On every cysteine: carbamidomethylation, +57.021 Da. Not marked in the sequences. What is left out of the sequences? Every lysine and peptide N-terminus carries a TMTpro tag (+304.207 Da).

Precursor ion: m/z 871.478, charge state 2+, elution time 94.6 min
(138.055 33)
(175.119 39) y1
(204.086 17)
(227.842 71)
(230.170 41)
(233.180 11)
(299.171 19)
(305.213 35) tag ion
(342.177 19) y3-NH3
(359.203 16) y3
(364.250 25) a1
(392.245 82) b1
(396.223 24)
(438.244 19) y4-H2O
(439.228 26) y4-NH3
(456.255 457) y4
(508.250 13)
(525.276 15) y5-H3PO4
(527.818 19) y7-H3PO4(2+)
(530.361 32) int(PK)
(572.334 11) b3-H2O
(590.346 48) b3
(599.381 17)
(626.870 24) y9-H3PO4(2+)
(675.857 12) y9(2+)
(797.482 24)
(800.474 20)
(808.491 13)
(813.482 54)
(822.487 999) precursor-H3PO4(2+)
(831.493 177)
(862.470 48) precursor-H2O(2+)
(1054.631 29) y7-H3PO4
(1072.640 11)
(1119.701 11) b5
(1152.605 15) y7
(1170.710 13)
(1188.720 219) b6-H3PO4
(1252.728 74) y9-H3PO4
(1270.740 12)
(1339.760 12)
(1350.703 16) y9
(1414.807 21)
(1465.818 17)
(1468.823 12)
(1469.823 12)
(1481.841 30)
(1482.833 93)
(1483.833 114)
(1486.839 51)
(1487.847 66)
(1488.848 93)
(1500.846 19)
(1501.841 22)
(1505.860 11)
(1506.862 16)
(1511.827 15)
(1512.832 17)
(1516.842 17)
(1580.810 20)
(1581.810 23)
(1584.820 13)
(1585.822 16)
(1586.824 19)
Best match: SPTPKS(ph)PPSR (99%)
Modifications: phosphorylation on S6
Formula: C61[13C]14H127N16[15N]4O24P
Calculated monoisotopic mass: 1740.9421 Da
Bonds covered: 6 of 9
From protein: Alpha-parvin (PARVA, Q9NVD7)
Protein's organism: Homo sapiens
Measured neutral mass: 1740.941 Da
Stretches of unproven order: P2-T3, P4-K5, P8-S9

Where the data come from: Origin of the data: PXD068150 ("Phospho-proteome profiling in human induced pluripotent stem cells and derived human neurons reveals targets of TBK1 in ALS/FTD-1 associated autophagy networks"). The sample originates from Homo sapiens. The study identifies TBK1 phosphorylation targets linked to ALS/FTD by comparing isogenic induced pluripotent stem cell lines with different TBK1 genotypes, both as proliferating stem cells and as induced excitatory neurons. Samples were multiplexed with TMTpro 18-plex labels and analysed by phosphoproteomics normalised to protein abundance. Conditions of this sample: method: TMTpro 18-plex, Orbitrap HCD MS2. The digesting enzyme was trypsin. These are HCD spectra.